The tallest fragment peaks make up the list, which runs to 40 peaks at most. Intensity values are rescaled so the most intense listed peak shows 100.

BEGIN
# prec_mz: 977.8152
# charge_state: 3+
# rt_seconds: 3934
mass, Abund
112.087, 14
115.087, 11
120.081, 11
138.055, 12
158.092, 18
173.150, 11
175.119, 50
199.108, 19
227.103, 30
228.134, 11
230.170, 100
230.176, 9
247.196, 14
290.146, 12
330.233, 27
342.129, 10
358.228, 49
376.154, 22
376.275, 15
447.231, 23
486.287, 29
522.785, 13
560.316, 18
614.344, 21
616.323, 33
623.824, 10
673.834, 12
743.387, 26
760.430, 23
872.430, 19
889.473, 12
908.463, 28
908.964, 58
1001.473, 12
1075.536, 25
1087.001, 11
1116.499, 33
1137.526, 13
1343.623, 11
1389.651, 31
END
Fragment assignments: 175.119: y1, 447.231: y5, 560.316: y6, 760.430: y8, 889.473: y9, 1075.536: y11, 616.323: y12^2, 673.834: y13^2, 908.463: y17^2, 358.228: b1, 486.287: b2, 614.344: b3, 743.387: b4, 872.430: b5, 1001.473: b6, 1116.499: b7, 1343.623: b9, 158.092: y1-17, 330.233: a1, 228.134: internal LN, 112.087: immonium R-17, 230.170: intact tag, 908.964: y17^2 13C
Shortlist:
* (+229.16)-QQQEEEDLNLEDRGEETVLGGGTR: 0.99
Theoretical neutral mass: 2930.4056 Da
Precursor error: +6.2 ppm
Explained intensity: 72%
Cleavages seen: 16 of 23
Organism: Homo sapiens
Measured neutral mass: 2930.424 Da
Order not shown by the fragments: L8-N9, L10-E11, G14-E15, T17-V18, G20-T23

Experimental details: Species sampled: Homo sapiens. Experimental condition: run type: fraction series; material: cells; fraction: 1. Proteins were subjected to digestion with trypsin. Acquired on Q Exactive HF with HCD.